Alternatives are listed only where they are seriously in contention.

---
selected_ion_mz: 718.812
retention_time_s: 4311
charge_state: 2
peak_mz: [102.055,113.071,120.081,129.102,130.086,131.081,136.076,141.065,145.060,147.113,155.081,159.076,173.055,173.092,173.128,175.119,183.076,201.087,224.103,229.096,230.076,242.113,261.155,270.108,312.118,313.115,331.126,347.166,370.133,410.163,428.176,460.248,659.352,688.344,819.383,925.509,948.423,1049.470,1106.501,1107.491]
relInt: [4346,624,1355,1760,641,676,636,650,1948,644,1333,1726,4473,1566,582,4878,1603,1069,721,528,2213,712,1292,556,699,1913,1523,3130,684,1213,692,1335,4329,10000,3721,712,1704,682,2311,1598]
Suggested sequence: [Carbamyl]-EGTGTEMPMIGDR [confident]
Modifications: carbamylation on the N-terminus; Chemical formula: C56H93N17O23S2; Monoisotopic mass: 1435.6072 Da; Backbone bonds with an ion: 10 of 12; Organism: Homo sapiens; Neutral mass: 1435.609 Da; Residues whose order the peaks leave open: P8-M9, G11-D12
Assignments:
688.344: y6
175.119: y1
173.055: b1
102.055: imm E
819.383: y7
347.166: y3
1106.501: y10
230.076: b2
145.060: a1
313.115: b3-H2O
159.076: GT internal
948.423: y8
331.126: b3
460.248: y4
370.133: b4-H2O
1049.470: y9
131.081: GT-CO internal
141.065: GT-H2O internal

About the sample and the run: The sample was sourced from Homo sapiens. Recorded for this sample: material: cultured cells; fraction: HILIC fraction 11. Protein digestion was performed with trypsin. Ions fragmented via HCD.